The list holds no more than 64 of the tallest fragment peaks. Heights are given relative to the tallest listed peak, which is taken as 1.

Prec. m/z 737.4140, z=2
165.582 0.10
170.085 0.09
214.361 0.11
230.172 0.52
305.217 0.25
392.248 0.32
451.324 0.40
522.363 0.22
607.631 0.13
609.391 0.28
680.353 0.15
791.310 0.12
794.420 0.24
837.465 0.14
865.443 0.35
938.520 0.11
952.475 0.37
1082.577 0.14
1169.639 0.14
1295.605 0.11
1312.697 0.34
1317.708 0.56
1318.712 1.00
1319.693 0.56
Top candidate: [TMTpro]-SGSGSGGASAK[TMTpro] - 99%
PTMs: a TMTpro tag on the N-terminus and a TMTpro tag on K11
Formula: C48[13C]14H106N14[15N]4O22
Theoretical neutral mass: 1472.8080 Da
Matched intensity: 38%
From protein: Serine/threonine-protein kinase WNK1 (Wnk1, P83741)
Observed mass: 1472.813 Da
Ion assignments: 305.22 = whole tag | 392.25 = b_1 | 451.32 = y_1 | 522.36 = y_2 | 609.39 = y_3 | 680.35 = b_5 | 865.44 = b_8 | 938.52 = y_8 | 952.48 = b_9 | 1082.58 = y_10

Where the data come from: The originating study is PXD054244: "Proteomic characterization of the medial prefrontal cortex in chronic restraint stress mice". This sample is of Mus musculus origin. Sample details: material: medial prefrontal cortex. Digestion enzyme: trypsin. The instrument was Orbitrap Fusion Lumos.